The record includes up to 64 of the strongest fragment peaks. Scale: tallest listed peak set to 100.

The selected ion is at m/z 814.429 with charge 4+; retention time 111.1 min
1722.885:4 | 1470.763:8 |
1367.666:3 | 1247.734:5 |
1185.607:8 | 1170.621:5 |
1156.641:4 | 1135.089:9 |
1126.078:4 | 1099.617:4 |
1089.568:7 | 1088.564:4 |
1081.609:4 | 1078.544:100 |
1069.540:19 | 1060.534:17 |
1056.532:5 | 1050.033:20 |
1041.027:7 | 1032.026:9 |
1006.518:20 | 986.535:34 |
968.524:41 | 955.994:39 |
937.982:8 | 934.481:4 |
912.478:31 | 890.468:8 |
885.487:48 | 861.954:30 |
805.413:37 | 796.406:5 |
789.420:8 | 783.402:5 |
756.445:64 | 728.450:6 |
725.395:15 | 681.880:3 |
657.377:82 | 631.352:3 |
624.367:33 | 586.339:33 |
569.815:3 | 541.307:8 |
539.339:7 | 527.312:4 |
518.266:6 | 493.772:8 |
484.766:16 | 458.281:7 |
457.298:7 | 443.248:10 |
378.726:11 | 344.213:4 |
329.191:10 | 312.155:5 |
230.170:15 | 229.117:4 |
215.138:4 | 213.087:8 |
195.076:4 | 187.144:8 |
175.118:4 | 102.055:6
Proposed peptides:
1) [TMT6plex]-NLEAVETLGSTSTIC[Carbamidomethyl]SDK[TMT6plex]TGTLTQNR [99%]
Formula: C129[13C]8H234N36[15N]2O50S
Monoisotopic mass: 3253.6866 Da
Share of listed intensity explained: 83%
Measured neutral mass: 3253.687 Da
Order not fixed by the main ion series: G20-T21, T23-N25
Assigned peaks: 102.055 [imm E], 175.118 [y1], 187.144 [TL-CO internal], 215.138 [TL internal], 229.117 [VE internal], 230.170 [intact tag], 344.213 [b1], 443.248 [VETL internal], 457.298 [b2], 518.266 [y4], 586.339 [b3], 624.367 [y9++], 631.352 [y5], 657.377 [b4], 681.880 [y10++], 725.395 [y11++], 728.450 [a5], 756.445 [b5], 789.420 [y7], 796.406 [y12-H2O++], 805.413 [y12++], 861.954 [y13++], 885.487 [b6], 890.468 [y8], 912.478 [y14++], 955.994 [y15++], 968.524 [b7-H2O], 986.535 [b7], 1006.518 [y16++], 1041.027 [y17-H2O++], 1050.033 [y17++], 1069.540 [y18-H2O++], 1078.544 [y18++], 1081.609 [b8-H2O], 1099.617 [b8], 1126.078 [y19-H2O++], 1135.089 [y19++], 1156.641 [b9], 1185.607 [y20++], 1247.734 [y9], 1722.885 [y13]

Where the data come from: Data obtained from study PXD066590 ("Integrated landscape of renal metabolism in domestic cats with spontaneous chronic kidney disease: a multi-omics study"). The analysed material came from Felis catus. The sample: material: kidney medulla. The sample was digested using trypsin. MS/MS acquired on Orbitrap Fusion Lumos.